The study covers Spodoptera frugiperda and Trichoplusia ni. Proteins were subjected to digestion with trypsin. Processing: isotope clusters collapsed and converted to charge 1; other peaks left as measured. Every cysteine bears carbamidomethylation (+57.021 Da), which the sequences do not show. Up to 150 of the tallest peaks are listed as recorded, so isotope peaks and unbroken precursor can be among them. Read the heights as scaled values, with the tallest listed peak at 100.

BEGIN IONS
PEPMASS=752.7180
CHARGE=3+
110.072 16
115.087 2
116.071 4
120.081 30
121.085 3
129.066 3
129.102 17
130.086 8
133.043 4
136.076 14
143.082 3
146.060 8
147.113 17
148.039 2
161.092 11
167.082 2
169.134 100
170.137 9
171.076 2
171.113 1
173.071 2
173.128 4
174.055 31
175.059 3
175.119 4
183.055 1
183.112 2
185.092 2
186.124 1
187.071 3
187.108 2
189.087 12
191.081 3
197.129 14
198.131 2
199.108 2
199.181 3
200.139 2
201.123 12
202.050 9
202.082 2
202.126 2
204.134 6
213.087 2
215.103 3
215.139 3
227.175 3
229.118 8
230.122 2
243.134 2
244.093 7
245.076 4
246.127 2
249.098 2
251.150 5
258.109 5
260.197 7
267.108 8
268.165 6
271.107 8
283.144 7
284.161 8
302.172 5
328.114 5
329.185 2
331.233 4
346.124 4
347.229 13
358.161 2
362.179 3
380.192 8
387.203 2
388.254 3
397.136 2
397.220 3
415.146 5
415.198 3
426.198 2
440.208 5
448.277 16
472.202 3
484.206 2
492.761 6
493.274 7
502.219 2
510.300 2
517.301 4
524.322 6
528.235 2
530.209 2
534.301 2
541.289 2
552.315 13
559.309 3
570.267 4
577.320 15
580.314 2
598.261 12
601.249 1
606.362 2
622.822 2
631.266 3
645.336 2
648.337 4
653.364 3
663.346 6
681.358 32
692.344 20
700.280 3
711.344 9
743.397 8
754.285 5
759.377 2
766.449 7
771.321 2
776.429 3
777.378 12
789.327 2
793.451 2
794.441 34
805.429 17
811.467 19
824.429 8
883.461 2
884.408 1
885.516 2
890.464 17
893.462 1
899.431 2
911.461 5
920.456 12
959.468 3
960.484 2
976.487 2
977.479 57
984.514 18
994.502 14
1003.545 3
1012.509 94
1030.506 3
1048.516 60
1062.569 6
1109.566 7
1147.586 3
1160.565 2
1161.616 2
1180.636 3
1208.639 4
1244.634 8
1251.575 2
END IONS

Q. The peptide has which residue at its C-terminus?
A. Lysine, K.

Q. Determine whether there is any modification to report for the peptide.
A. Yes; dioxidation on W8.

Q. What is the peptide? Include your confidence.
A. TSILHELW(diox)PVAGDIDETSIK
Reliability: fairly confident, 90%

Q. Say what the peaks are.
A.
  110.072 Imm-H
  129.066 internal-AG
  129.102 y1-H2O
  130.086 y1-NH3
  147.113 y1
  161.092 a2
  169.134 internal-PV-CO
  170.137 internal-PV-CO isotope
  171.076 b2-H2O
  171.113 internal-VA
  173.128 internal-SI-CO
  183.112 internal-SI-H2O
  189.087 b2
  197.129 internal-PV
  198.131 internal-PV isotope
  199.181 internal-IL-CO
  201.123 internal-SI
  202.126 internal-SI isotope
  215.139 internal-EL-CO
  227.175 internal-IL
  229.118 internal-DI
  230.122 internal-DI isotope
  243.134 internal-EL
  244.093 internal-AGD
  245.076 internal-DE
  249.098 internal-HE-H2O
  251.150 internal-LH
  260.197 y2
  267.108 internal-HE
  268.165 internal-PVA
  284.161 b3-H2O
  302.172 b3
  328.114 internal-DET-H2O
  346.124 internal-DET
  347.229 y3
  358.161 internal-IDE
  380.192 internal-LHE
  415.198 internal-W(diox)PV
  448.277 y4
  493.274 internal-ILHE
  524.322 a5
  534.301 b5-H2O
  552.315 b5
  559.309 y5-H2O
  577.320 y5
  598.261 internal-HELW(diox)
  622.822 y12++
  653.364 a6
  663.346 b6-H2O
  681.358 b6
  692.344 y6
  766.449 a7
  776.429 b7-H2O
  794.441 b7
  805.429 y7
  920.456 y8
  959.468 y9-H2O
  977.479 y9
  984.514 a8
  994.502 b8-H2O
  1012.509 b8
  1030.506 y10-H2O
  1048.516 y10
  1109.566 b9
  1147.586 y11
  1180.636 a10
  1208.639 b10
  1244.634 y12

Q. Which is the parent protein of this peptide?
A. leucine--tRNA ligase (SFRICE_013336, A0A2H1W166, Spodoptera frugiperda), residues 883 to 902; number of other genes with the same peptide: 1.

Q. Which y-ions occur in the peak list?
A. y1, y2, y3, y4, y5, y6, y7, y8, y9, y10, y11 and y12.

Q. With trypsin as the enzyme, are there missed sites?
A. Zero.